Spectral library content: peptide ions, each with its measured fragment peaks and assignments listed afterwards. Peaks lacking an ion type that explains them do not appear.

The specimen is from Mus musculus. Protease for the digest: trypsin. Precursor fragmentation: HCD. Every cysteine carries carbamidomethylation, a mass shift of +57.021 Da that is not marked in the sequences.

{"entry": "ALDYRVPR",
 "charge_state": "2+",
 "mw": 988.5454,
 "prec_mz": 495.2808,
 "msms": [[112.087, 4, "Imm-R-NH3"], [136.076, 5, "Imm-Y"], [157.134, 25, "a2"], [158.092, 2, "y1-NH3"], [175.119, 11, "y1"], [185.128, 8, "b2"], [229.118, 2, "int. LD"], [255.145, 4, "y2-NH3"], [264.173, 2, "y4++"], [272.171, 8, "y2"], [300.154, 3, "b3"], [320.171, 2, "int. YR"], [337.192, 4, "y5-NH3++"], [345.706, 100, "y5++"], [371.240, 7, "y3"], [394.707, 2, "y6-NH3++"], [403.219, 5, "y6++"], [459.762, 2, "y7++"], [510.317, 4, "y4-NH3"], [602.290, 3, "b5-NH3"], [619.318, 4, "b5"], [673.378, 8, "y5-NH3"], [690.399, 2, "y5"], [718.388, 3, "b6"], [788.405, 19, "y6-NH3"], [805.434, 2, "y6"], [901.489, 2, "y7-NH3"]]}
How sure: confident, 99%

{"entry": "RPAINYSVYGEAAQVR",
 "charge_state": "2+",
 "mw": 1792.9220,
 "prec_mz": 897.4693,
 "msms": [[157.108, 13, "y1-H2O"], [158.093, 3, "y1-NH3"], [169.097, 2, "int. PA"], [175.119, 25, "y1"], [200.103, 2, "int. AQ"], [257.160, 3, "y2-NH3"], [544.321, 15, "y5"], [661.330, 5, "b12++"], [888.461, 55, "precursor-H2O++"], [888.956, 100, "precursor-NH3++"], [901.487, 3, "b8"], [1064.547, 4, "b9"], [1079.547, 2, "y10"], [1242.601, 2, "y11"], [1250.615, 9, "b11"], [1392.694, 3, "b13"], [1619.824, 2, "b15"], [1637.827, 11, "y15"]]}
How sure: confident, 99%

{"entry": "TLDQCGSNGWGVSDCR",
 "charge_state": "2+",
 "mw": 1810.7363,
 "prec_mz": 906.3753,
 "msms": [[101.071, 9, "Imm-Q"], [133.043, 6, "Imm-C(cam)"], [175.119, 13, "y1"], [187.144, 69, "a2"], [215.139, 30, "b2"], [244.093, 20, "int. DQ"], [289.096, 4, "int. QC"], [312.155, 4, "b3-H2O"], [318.123, 4, "y2-NH3"], [330.166, 17, "b3"], [335.149, 100, "y2"], [404.122, 8, "int. DQC"], [450.176, 11, "y3"], [458.226, 9, "b4"], [520.183, 4, "y4-NH3"], [537.208, 62, "y4"], [618.255, 5, "b5"], [636.275, 12, "y5"], [693.298, 73, "y6"], [732.793, 7, "y13-H2O++"], [879.376, 18, "y7"], [936.397, 38, "y8"], [1050.442, 20, "y9"], [1137.472, 13, "y10"], [1176.482, 7, "b11"], [1177.464, 7, "y11-NH3"], [1194.496, 42, "y11"], [1337.504, 4, "y12-NH3"], [1354.526, 29, "y12"], [1465.554, 4, "y13-NH3"], [1482.579, 4, "y13"], [1597.610, 8, "y14"]]}
How sure: confident, 99%